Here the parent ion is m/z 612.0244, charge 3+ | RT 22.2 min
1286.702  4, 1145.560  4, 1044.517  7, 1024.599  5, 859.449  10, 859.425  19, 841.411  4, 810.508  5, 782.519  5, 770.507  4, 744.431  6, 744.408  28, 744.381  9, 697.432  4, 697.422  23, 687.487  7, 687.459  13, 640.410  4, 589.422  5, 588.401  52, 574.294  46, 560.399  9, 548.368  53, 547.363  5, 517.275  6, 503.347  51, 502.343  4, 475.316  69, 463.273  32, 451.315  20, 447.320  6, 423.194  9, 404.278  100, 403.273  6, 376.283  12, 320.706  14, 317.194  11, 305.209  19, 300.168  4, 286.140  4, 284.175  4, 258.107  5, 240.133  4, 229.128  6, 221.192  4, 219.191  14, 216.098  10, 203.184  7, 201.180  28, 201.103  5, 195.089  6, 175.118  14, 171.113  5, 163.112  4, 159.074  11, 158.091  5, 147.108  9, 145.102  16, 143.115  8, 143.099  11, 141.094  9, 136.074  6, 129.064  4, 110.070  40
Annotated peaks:
ion	m/z
y1 +K(itraq8)	451.315
y2 +P	548.368
b1 +(itraq8)-V	404.278
b2 +V	503.347
b3 +H	640.410
b3^2	320.706
b4 +G	697.432
b5 +I	810.508
b6^2 +D	463.273
b7 +V	1024.599
b9 +FD	1286.702
a1	376.283
a5	782.519
internal GID	286.140
internal HGID	423.194
immonium H	110.070
intact tag	305.209
Top hit: (itraq8)-VVHGIDVFDPK(itraq8) (confident)
Chemical formula: C71[13C]14H136N20[15N]2O22 | Share of listed intensity explained: 41% | Bond coverage: 9 of 10 | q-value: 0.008 | Neutral mass: 1833.051 Da

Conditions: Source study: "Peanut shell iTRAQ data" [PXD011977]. Species of origin: Arachis hypogaea. Sample conditions: run type: fraction series; material: shell; extract: high-pH reversed-phase peptide fraction; itraq channels: mixed treatment conditions. The proteins had been digested by trypsin. The mass spectrometer used for acquisition was TripleTOF 5600.